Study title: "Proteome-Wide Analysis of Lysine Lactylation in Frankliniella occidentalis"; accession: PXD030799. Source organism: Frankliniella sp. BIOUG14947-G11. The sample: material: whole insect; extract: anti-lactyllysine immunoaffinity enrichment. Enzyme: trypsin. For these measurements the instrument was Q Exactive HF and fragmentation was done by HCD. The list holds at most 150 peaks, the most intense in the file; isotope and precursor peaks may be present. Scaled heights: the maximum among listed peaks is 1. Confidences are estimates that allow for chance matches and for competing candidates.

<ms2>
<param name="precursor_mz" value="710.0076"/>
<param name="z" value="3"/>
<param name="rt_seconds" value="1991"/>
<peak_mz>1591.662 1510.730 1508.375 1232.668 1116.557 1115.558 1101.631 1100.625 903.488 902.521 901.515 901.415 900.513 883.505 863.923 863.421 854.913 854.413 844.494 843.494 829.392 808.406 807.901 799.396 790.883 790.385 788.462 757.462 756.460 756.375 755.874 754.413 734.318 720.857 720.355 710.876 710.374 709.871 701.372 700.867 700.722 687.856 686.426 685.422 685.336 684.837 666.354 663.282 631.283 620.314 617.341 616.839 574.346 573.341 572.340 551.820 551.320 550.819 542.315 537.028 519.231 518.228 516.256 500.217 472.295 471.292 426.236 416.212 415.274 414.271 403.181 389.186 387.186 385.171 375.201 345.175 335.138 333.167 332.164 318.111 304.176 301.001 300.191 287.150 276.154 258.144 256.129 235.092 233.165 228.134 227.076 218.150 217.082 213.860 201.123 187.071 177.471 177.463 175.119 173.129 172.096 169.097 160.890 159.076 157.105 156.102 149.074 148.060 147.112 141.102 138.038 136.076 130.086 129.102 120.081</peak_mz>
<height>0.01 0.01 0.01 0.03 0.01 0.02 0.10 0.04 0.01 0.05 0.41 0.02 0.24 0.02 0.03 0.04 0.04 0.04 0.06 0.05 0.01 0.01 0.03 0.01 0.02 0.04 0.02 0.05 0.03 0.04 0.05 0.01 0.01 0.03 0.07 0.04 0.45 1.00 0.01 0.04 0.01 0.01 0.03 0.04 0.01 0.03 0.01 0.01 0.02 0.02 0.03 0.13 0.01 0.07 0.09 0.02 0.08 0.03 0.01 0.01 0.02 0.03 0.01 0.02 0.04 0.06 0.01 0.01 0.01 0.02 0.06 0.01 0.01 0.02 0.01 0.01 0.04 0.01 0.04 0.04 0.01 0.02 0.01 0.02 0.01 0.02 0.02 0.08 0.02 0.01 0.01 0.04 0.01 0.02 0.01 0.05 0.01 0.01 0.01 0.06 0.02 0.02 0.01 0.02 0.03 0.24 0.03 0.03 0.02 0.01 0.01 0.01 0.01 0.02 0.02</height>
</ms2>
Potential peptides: {"FINYHHLGGK(lac)EAASQPASE": "probable"}
Modifications: lactylation on K10 | Elemental formula: C94H138N26O31 | Monoisotopic mass: 2127.0021 Da | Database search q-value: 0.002 | Source protein: Mitochondrial pyruvate carrier (LOC113211056, A0A6J1T0F7) | Observed mass: 2127.001 Da
Interpreted peaks: 235.092 (y2), 720.355 (b12++), 403.181 (y4), 755.874 (b13++), 854.913 (b15-NH3++), 863.421 (b15++), 854.413 (b15-H2O++), 756.375 (b13++ isotope), 790.385 (b14-H2O++), 684.837 (b11++), 148.060 (y1), 863.923 (b15++ isotope), 720.857 (b12++ isotope), 233.165 (a2), 620.314 (b10++), 120.081 (F immonium), 790.883 (b14-H2O++ isotope), 385.171 (y4-H2O), 799.396 (b14++), 217.082 (y2-H2O), 685.336 (b11++ isotope), 1510.730 (b13), 375.201 (b3), 136.076 (Y immonium)